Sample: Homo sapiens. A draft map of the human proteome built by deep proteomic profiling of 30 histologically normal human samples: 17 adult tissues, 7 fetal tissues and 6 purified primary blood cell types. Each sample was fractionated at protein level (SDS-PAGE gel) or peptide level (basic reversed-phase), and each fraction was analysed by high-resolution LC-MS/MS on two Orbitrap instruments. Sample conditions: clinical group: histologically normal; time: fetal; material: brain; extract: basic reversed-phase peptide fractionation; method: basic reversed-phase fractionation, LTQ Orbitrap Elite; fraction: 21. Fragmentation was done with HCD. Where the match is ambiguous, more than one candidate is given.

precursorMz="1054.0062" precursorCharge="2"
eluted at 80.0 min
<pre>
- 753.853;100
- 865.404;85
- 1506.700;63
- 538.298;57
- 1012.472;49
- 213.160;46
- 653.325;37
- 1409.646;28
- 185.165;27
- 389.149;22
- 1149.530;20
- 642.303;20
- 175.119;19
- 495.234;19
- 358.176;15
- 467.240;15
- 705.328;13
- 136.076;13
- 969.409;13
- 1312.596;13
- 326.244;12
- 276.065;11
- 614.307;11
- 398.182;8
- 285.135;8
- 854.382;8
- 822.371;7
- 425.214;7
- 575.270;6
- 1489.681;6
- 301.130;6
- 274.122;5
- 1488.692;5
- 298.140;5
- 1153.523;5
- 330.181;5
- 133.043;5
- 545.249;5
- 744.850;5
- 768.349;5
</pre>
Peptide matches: {"VLLC[+57.0215]DPPYHFPDDLSYR": "99%"}
Calculated monoisotopic mass: 2105.9881 Da
Error: +4.6 ppm
Share of listed intensity explained: 92%
Backbone bonds with an ion: 13 of 16
From protein: Contactin-1 (CNTN1, Q12860)
Neutral mass: 2105.998 Da
Order taken from the database: V1-L2, C4-D5, S15-Y16
Matched peaks:
ion	m/z
y1	175.119
y3	425.214
y4	538.298
y5	653.325
y6	768.349
y7	865.404
y8	1012.472
y9	1149.530
y9(2+)	575.270
y10	1312.596
y11	1409.646
y11(2+)	705.328
y12	1506.700
y12(2+)	753.853
b2	213.160
b3	326.244
y12-18	1488.692
y12-17	1489.681
y12-18(2+)	744.850
a2	185.165
internal-LC[+57.0215]	274.122
internal-C[+57.0215]D	276.065
internal-HF	285.135
internal-YH	301.130
internal-PPY	358.176
internal-LC[+57.0215]D	389.149
internal-PYH	398.182
internal-PPYH	495.234
internal-PYHF	545.249
internal-PPYHF	642.303
imm C(cam)	133.043
imm Y	136.076